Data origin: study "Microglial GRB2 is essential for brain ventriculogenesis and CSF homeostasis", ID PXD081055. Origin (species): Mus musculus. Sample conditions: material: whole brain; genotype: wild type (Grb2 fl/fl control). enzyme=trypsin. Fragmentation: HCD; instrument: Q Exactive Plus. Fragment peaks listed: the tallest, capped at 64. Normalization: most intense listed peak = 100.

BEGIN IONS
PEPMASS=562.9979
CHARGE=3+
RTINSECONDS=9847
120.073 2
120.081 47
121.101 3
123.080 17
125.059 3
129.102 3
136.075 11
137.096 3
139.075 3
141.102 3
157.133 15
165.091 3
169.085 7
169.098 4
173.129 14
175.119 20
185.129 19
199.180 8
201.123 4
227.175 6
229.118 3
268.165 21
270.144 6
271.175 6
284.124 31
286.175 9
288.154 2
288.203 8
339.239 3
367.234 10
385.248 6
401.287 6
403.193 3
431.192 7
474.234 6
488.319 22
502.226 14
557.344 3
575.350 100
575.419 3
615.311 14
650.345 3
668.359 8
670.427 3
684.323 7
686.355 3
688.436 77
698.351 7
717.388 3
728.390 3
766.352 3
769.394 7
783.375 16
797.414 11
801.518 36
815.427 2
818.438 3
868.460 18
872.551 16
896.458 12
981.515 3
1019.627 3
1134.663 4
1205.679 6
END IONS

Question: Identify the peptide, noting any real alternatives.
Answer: LATVPADFALLSSLLR
ID confidence: confident

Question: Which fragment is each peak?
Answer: y1 (175.119), y2 (288.203), y3 (401.287), y4 (488.319), y5 (575.350), y6 (688.436), y7 (801.518), y8 (872.551), y9 (1019.627), y10 (1134.663), y11 (1205.679), b2 (185.129), b3 (286.175), b4 (385.248), b7 (668.359), b8 (815.427), y2-NH3 (271.175), y5-H2O (557.344), y6-H2O (670.427), b3-H2O (268.165), b4-H2O (367.234), b7-H2O (650.345), b8-H2O (797.414), b9-H2O (868.460), a2 (157.133), int PA-CO (141.102), int PA (169.098), int TV-CO (173.129), int LL-CO (199.180), int TV (201.123), int LL (227.175), int LSS-H2O (270.144), int PAD (284.124), int LSS (288.154), int PADF (431.192), int PADFA (502.226), int PADFAL (615.311), Imm-F (120.081)

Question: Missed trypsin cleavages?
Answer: No, none.

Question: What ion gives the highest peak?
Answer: The peak at m/z 575.350 is y5: the last 5 residues (SSLLR), charge 1+.

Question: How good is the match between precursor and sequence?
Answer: That is an error of +0.2 ppm, since the calculated m/z is 562.9978.

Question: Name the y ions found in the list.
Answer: y1, y2, y3, y4, y5, y6, y7, y8, y9, y10 and y11.